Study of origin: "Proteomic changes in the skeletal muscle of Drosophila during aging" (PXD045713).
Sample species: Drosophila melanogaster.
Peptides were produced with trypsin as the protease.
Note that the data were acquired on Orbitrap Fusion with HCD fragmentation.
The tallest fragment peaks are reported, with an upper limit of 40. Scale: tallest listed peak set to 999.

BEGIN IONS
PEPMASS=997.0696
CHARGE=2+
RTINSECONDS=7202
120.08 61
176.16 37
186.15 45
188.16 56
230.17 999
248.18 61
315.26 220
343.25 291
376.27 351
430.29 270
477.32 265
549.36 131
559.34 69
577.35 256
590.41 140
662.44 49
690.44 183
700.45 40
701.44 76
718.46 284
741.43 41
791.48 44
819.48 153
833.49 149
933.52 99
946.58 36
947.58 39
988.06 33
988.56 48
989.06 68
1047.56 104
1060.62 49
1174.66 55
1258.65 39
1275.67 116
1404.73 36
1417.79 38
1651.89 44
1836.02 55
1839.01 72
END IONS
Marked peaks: y1+ 376.27, y2+ 477.32, y3+ 590.41, y4+ 718.46, y5+ 833.49, y6+ 946.58, y7+ 1060.62, y8+ 1174.66, b1+ 343.25, b2+ 430.29, b3+ 577.35, b4+ 690.44, b5+ 819.48, b6+ 933.52, b7+ 1047.56, b9+ 1275.67, y4-H2O+ 700.45, y4-NH3+ 701.44, b3-H2O+ 559.34, b9-NH3+ 1258.65, a1+ 315.26, a3+ 549.36, a4+ 662.44, a5+ 791.48, prec-H2O++ 988.06, prec-NH3++ 988.56, immonium F 120.08, intact tag 230.17, y6+ M+1 947.58, prec-NH3++ M+1 989.06
Suggested sequence: (+229.16)-ISFLENNLDQLTK(+229.16)
ID confidence: 99%
PTMs: a TMT 6/10/11-plex tag on the N-terminus and a TMT 6/10/11-plex tag on K13
Formula: C84[13C]8H151N19[15N]2O27
Calculated mass: 1992.1297 Da
Mass error: -2.6 ppm
Bonds covered: 12 of 12
Protein match: Kinesin heavy chain (Khc, P17210)
Taxon: Drosophila melanogaster
Precursor neutral mass: 1992.125 Da